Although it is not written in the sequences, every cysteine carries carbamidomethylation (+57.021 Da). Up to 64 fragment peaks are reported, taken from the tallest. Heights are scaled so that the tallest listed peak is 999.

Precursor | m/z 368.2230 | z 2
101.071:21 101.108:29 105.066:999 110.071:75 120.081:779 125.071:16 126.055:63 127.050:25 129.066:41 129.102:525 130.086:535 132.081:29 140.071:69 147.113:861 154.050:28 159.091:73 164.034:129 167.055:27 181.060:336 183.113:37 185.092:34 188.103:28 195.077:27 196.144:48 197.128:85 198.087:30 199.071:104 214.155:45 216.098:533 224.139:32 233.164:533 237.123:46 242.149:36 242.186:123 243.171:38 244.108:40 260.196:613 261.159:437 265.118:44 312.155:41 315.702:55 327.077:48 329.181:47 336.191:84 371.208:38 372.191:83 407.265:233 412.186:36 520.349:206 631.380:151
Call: GSALFIK
Certainty: strong
PTMs: none
Calculated mass: 734.4327 Da
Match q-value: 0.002
Organism: Rattus norvegicus
Identified fragments: y1 (147.11), y2 (260.20), y3 (407.27), y4 (520.35), b3 (216.10), b4 (329.18), y1-H2O (129.10), y1-NH3 (130.09), y2-H2O (242.19), y2-NH3 (243.17), b2-H2O (127.05), b3-H2O (198.09), a3 (188.10), internal-LF-CO (233.16), internal-LF (261.16), K immonium (101.11), F immonium (120.08)

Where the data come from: The sample under study is from Rattus norvegicus. The sample: method: nanoLC-MS/MS, data-dependent acquisition, label-free. enzyme=trypsin.